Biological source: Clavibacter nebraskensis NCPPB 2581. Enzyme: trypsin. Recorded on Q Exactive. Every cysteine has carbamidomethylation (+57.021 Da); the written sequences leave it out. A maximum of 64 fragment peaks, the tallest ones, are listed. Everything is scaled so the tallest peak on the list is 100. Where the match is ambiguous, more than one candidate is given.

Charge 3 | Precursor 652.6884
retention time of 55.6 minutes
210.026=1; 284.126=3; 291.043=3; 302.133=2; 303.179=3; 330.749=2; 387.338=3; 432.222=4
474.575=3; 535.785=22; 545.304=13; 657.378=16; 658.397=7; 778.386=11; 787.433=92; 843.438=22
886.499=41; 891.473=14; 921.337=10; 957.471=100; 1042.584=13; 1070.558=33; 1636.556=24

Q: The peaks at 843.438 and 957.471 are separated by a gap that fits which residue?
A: The difference is 114.033, which corresponds to asparagine (N), residue mass 114.043.

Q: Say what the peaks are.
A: 303.179 is y2+, 432.222 is y3+, 545.304 is y4+, 658.397 is y5+, 787.433 is y6+, 886.499 is y7+, 657.378 is b6+, 843.438 is b8+, 957.471 is b9+, 1070.558 is b10+, 535.785 is b10++, 891.473 is b16++

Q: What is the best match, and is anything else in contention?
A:
1. RTQGLTGENLVEILEQR (secure, 99%)

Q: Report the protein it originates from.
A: Small ribosomal subunit protein uS4 (rpsD, A0AAI8ZIR8), residues 80 to 96.

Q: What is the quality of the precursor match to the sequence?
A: The theoretical m/z is 652.6885, which gives an error of -0.1 ppm.

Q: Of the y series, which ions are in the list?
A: y2, y3, y4, y5, y6 and y7.